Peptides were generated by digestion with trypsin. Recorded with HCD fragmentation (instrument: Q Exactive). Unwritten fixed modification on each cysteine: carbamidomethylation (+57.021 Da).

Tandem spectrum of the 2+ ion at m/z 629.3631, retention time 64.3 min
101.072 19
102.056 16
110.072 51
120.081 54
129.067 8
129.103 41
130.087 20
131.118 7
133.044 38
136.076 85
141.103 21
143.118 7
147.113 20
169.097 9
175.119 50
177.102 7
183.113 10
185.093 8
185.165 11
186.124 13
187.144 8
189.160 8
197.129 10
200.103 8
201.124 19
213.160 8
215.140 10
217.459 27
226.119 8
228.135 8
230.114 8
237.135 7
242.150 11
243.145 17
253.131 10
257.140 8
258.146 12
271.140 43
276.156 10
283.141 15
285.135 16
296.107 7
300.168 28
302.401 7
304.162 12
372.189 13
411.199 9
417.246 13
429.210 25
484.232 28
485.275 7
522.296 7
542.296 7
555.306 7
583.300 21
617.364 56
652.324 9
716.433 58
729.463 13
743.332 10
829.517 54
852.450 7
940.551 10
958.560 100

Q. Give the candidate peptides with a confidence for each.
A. GK[GG]EIVSLLER
Posterior probability: 0.99

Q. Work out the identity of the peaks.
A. {"y1 +R": 175.12, "y2 +E": 304.16, "y3 +L": 417.25, "y5 +SL": 617.36, "y6 +V": 716.43, "y7 +I": 829.52, "y8 +E": 958.56, "b2 +GK[GG]": 300.17, "b3 +E": 429.21, "b4 +I": 542.30, "y8-H2O": 940.55, "b2-NH3": 283.14, "b3-H2O": 411.20, "internal K[GG]EI": 485.28, "imm E": 102.06}

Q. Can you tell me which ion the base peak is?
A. m/z 958.560 = y8; the last 8 residues (EIVSLLER), charge 1+.

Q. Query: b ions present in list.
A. b2, b3 and b4.

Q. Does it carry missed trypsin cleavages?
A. The peptide contains none.